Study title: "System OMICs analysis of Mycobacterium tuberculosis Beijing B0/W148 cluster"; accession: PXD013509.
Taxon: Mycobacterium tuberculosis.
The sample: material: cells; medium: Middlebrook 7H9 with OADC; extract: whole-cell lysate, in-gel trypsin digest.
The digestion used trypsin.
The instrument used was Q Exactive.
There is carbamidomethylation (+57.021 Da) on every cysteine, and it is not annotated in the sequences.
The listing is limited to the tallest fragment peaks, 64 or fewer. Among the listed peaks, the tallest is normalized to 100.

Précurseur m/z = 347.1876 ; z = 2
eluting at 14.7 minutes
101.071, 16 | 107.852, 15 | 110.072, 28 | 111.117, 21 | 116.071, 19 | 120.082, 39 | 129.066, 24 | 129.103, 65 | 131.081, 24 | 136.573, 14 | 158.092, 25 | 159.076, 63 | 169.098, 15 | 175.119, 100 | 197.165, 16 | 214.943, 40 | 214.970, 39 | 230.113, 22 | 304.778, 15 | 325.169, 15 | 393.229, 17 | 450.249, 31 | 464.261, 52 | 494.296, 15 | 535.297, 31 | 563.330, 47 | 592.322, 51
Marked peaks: 175.12 [y1+], 464.26 [y4+], 535.30 [y5+], 592.32 [y6+], 159.08 [b2+], 230.11 [b3+], 158.09 [y1-NH3+], 131.08 [a2+], 101.07 [int. GA-CO], 129.07 [int. GA], 120.08 [immonium F]
Candidates, best first: {"TGAAAFR": 0.99}
Error: +0.1 ppm; Share of listed intensity explained: 52%; Bonds covered: 4 of 6; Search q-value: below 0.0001